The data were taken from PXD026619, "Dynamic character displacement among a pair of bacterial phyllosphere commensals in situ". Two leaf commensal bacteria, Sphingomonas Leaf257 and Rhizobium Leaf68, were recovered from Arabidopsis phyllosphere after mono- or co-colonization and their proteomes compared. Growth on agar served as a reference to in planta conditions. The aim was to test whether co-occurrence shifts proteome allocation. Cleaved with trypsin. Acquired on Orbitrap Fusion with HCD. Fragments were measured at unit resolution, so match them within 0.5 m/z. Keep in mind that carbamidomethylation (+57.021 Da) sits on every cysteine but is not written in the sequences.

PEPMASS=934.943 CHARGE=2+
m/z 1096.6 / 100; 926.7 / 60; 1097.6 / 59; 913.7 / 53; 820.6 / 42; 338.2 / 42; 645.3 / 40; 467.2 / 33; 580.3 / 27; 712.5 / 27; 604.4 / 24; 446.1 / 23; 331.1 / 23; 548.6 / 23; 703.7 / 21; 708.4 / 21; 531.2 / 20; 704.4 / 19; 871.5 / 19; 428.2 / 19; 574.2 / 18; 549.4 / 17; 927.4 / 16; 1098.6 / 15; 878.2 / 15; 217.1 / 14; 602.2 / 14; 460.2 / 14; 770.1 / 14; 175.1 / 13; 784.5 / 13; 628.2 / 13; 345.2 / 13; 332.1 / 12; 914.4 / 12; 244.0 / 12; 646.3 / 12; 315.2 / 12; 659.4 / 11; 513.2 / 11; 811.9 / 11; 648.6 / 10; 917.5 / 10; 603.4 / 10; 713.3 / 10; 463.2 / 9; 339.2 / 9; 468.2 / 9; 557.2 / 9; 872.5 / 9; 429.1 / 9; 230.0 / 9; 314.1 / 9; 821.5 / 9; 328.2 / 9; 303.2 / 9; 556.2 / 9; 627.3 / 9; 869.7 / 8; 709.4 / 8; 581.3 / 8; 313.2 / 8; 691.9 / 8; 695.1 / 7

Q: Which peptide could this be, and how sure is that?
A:
- [Carbamyl]-ADTDQAQPQYKIEYR - probable, 85%

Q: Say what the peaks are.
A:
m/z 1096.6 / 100 y8; 926.7 / 60 ?; 1097.6 / 59 y8 13C; 913.7 / 53 ?; 820.6 / 42 y13(2+); 338.2 / 42 y2; 645.3 / 40 b6; 467.2 / 33 y3; 580.3 / 27 y4; 712.5 / 27 y11(2+); 604.4 / 24 ?; 446.1 / 23 b4; 331.1 / 23 b3; 548.6 / 23 ?; 703.7 / 21 ?; 708.4 / 21 y5; 531.2 / 20 ?; 704.4 / 19 ?; 871.5 / 19 y6; 428.2 / 19 b4-H2O; 574.2 / 18 b5; 549.4 / 17 ?; 927.4 / 16 ?; 1098.6 / 15 ?; 878.2 / 15 y14(2+); 217.1 / 14 ?; 602.2 / 14 ?; 460.2 / 14 ?; 770.1 / 14 y12(2+); 175.1 / 13 y1; 784.5 / 13 ?; 628.2 / 13 b6-NH3; 345.2 / 13 ?; 332.1 / 12 ?; 914.4 / 12 ?; 244.0 / 12 ?; 646.3 / 12 b6 13C; 315.2 / 12 ?; 659.4 / 11 ?; 513.2 / 11 ?; 811.9 / 11 ?; 648.6 / 10 ?; 917.5 / 10 ?; 603.4 / 10 ?; 713.3 / 10 ?; 463.2 / 9 ?; 339.2 / 9 ?; 468.2 / 9 y3 13C; 557.2 / 9 b5-NH3; 872.5 / 9 y6 13C; 429.1 / 9 ?; 230.0 / 9 b2; 314.1 / 9 ?; 821.5 / 9 ?; 328.2 / 9 ?; 303.2 / 9 a3; 556.2 / 9 b5-H2O; 627.3 / 9 b6-H2O; 869.7 / 8 ?; 709.4 / 8 y5 13C; 581.3 / 8 y4 13C; 313.2 / 8 b3-H2O; 691.9 / 8 ?; 695.1 / 7 ?

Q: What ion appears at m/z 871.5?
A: m/z 871.5 is due to y6, that is, the last 6 residues (YKIEYR), charge 1+.

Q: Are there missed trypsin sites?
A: 1, C-terminal to K11.

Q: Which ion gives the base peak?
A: The peak at m/z 1096.6 belongs to y8, i.e. the last 8 residues (PQYKIEYR), charge 1+.